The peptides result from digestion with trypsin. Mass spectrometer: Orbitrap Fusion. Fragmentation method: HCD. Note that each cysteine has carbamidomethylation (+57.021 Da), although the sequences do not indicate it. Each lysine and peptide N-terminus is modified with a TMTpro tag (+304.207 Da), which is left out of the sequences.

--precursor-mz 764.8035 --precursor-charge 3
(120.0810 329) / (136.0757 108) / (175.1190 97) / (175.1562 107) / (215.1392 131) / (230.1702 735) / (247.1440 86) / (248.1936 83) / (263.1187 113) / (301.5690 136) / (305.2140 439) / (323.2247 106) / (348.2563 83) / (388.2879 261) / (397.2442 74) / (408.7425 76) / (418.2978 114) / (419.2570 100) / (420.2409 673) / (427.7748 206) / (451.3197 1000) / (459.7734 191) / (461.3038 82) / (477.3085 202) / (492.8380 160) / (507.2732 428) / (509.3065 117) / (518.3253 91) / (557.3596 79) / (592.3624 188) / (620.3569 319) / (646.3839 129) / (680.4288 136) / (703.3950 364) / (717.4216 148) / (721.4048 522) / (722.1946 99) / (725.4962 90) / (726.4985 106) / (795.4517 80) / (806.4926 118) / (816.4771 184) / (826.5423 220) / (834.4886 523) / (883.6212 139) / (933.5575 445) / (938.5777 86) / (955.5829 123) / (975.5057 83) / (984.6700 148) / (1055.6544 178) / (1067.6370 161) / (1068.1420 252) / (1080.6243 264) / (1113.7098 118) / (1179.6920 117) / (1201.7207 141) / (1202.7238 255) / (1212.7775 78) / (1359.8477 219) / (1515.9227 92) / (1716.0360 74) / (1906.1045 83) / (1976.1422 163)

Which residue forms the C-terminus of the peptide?
Lysine, symbol K.

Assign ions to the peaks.
| m/z | ion |
|---|---|
| 451.3197 | y1 +K |
| 883.6212 | y2 +K |
| 984.6700 | y3 +T |
| 492.8380 | y3²⁺ |
| 1113.7098 | y4 +E |
| 557.3596 | y4²⁺ |
| 1212.7775 | y5 +V |
| 1359.8477 | y6 +F |
| 680.4288 | y6²⁺ |
| 420.2409 | b1 +D |
| 507.2732 | b2 +S |
| 620.3569 | b3 +L |
| 721.4048 | b4 +T |
| 834.4886 | b5 +L |
| 933.5575 | b6 +V |
| 1080.6243 | b7 +F |
| 1179.6920 | b8 +V |
| 703.3950 | b4-H2O |
| 816.4771 | b5-H2O |
| 592.3624 | a3 |
| 806.4926 | a5 |
| 215.1392 | int LT |
| 247.1440 | int VF |
| 120.0810 | imm. F |
| 305.2140 | whole tag |

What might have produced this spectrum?
DSLTLVFVETKK
Reliability: 99%

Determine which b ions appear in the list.
b1, b2, b3, b4, b5, b6, b7 and b8.

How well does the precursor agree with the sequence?
From the calculated m/z, 764.8047, an error of -1.5 ppm follows.

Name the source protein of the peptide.
RNA helicase (Ddx3y, A0A8I6A7A4), residues 434 to 445 (shared; other genes: 2).